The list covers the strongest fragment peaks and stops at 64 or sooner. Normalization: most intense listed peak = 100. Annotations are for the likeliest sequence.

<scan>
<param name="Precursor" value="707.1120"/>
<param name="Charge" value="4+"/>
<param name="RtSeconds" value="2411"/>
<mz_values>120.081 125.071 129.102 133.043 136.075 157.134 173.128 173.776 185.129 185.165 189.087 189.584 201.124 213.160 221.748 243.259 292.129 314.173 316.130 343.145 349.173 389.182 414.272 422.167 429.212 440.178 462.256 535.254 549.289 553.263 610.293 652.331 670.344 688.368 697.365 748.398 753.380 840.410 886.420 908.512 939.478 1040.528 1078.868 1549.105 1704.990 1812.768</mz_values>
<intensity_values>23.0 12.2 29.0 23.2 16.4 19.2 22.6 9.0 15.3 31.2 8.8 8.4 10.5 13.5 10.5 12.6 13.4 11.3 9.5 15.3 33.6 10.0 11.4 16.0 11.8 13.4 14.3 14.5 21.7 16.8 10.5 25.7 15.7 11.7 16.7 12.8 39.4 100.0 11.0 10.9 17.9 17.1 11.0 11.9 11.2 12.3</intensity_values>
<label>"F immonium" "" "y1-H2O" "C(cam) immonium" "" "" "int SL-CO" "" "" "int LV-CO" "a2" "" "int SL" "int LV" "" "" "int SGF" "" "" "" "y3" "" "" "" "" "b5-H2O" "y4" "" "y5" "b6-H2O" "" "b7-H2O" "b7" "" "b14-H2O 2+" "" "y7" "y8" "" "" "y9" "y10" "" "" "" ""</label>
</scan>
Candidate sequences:
  ESGPSLVKPSQTLSLTC[Carbamidomethyl]TVSGFSLSDK	fairly confident, 90%
Modifications: carbamidomethylation on C17
Elemental formula: C121H201N31O44S
Precursor mass error: +0.9 ppm
Bond coverage: 8 of 26
Observed mass: 2824.419 Da
Stretches of unproven order: E1-V7, K8-C17, G21-F22, S25-K27

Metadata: Protein digestion was performed with trypsin. Data were collected on Q Exactive.